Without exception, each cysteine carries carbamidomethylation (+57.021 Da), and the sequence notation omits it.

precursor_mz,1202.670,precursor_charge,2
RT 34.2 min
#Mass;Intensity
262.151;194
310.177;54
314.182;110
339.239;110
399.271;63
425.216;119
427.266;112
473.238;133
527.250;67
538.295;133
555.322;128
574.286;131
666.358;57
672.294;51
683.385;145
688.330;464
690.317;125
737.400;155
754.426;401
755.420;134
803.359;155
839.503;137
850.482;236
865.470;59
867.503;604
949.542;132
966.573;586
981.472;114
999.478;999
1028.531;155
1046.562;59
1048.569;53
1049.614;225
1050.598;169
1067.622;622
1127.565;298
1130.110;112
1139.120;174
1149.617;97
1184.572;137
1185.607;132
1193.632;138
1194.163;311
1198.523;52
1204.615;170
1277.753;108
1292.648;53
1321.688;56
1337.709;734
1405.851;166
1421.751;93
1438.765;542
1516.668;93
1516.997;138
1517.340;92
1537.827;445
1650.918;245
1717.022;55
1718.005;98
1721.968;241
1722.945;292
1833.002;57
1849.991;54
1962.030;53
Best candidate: KANLQQAIVTPLKPVDNTYYK, high
Modified residues: none; Bond coverage: 15 of 20; Protein: Targeting protein for Xklp2 (TPX2, Q9ULW0); Position in protein: 63-83; Species: Homo sapiens; Measured neutral mass: 2403.325 Da; Order not fixed by the main ion series: K1-N3, P11-L12, P14-V15, Y20-K21
Fragment assignments: y2+ at 310.177, b3+ at 314.182, internal PLK at 339.239, a4+ at 399.271, b4+ at 427.266, y3+ at 473.238, internal PVDNT at 527.250, b5-NH3+ at 538.295, b5+ at 555.322, y4+ at 574.286, b6-NH3+ at 666.358, b6+ at 683.385, y5+ at 688.330, b7-NH3+ at 737.400, b7+ at 754.426, y6+ at 803.359, b8-NH3+ at 850.482, b8+ at 867.503, b9-NH3+ at 949.542, b9+ at 966.573, y8-H2O+ at 981.472, y8+ at 999.478, b10-H2O+ at 1049.614, b10-NH3+ at 1050.598, b10+ at 1067.622, y9+ at 1127.565, y20-NH3++ at 1130.110, precursor-NH3++ at 1194.163, b12+ at 1277.753, y11+ at 1337.709, b13+ at 1405.851, y12-NH3+ at 1421.751, y12+ at 1438.765, y13+ at 1537.827, y14+ at 1650.918, b16+ at 1717.022, y15+ at 1721.968, y16-NH3+ at 1833.002, y16+ at 1849.991

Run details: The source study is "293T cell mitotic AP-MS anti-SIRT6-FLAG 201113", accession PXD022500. The sample analysed here came from Homo sapiens. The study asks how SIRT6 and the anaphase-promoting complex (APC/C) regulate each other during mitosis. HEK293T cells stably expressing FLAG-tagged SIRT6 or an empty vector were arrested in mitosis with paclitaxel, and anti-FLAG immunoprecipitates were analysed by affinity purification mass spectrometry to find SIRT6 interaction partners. Sample details: strain: HEK293T; material: cells; treatment: paclitaxel (mitotic arrest); time: mitosis; medium: DMEM with 10% fetal bovine serum; extract: anti-FLAG immunoprecipitation, in-gel digest. The protease used was trypsin. MS2 spectra: HCD, acquired on Q Exactive HF.